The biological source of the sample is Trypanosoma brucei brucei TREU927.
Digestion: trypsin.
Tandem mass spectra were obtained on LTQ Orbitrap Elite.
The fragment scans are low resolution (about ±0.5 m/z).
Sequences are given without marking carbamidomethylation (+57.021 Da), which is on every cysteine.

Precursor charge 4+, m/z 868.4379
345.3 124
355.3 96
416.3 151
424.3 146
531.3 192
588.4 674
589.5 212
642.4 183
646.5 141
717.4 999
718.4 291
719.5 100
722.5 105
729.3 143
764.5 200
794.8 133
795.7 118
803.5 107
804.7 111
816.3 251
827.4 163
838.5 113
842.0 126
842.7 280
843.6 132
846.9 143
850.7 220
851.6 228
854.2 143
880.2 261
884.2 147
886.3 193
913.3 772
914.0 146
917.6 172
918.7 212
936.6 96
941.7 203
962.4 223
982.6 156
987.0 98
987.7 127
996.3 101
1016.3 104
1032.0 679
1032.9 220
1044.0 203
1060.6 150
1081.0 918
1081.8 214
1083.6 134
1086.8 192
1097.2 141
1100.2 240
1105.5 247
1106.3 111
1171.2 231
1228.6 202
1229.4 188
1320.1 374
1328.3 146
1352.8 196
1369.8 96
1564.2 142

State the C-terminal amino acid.
R, arginine.

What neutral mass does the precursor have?
M = (m/z − 1.00728) × 4 = 3469.722 Da.

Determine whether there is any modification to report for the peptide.
Modifications to report: none.

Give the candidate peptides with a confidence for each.
* ILQYFVPYERDEVNPVVFMDVTVEGDALGR (99%)

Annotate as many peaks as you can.
345.3 is y3, 355.3 is b3, 416.3 is y4, 531.3 is y5, 588.4 is y6, 589.5 is y6 iso1, 717.4 is y7, 718.4 is y7 iso1, 764.5 is b6, 804.7 is y15++, 816.3 is y8, 884.2 is b14++, 917.6 is y9, 1032.0 is b17++, 1105.5 is b18++, 1328.3 is b22++, 1564.2 is b27++

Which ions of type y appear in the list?
y3, y4, y5, y6, y7, y8, y9 and y15.

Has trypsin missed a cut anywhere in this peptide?
It contains 1, located after R10.